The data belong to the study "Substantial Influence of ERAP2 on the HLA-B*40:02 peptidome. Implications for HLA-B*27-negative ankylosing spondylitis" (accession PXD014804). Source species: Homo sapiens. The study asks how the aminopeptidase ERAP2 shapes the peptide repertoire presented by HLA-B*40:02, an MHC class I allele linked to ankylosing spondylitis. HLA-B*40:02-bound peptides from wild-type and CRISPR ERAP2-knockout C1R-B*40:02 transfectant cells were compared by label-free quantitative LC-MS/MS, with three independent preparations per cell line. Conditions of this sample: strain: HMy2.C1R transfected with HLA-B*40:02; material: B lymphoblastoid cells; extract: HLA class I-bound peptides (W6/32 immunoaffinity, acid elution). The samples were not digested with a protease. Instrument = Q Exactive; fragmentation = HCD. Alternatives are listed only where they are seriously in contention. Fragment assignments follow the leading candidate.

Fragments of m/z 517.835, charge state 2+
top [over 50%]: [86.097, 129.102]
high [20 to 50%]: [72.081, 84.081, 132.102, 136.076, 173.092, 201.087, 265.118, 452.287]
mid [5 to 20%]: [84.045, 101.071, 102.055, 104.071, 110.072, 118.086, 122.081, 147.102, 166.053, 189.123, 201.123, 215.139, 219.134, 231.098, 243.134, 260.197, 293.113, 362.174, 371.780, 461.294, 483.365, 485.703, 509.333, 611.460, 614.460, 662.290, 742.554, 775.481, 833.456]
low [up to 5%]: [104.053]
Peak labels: 84.05 imm E-H2O, 84.08 imm K-NH3, 86.10 imm L/I, 102.06 imm E, 132.10 y1, 136.08 imm Y, 260.20 y2, 265.12 a2, 293.11 b2, 371.78 y6(2+), 452.29 b7(2+), 483.37 internal KKLL, 614.46 y5, 742.55 y6
Potential peptides:
1) YEKKLLKL, 0.99
PTMs: none; Chemical formula: C50H87N11O12; Monoisotopic mass: 1033.6536 Da; Explained intensity: 50%; Order not fixed by the main ion series: Y1-E2, K4-L6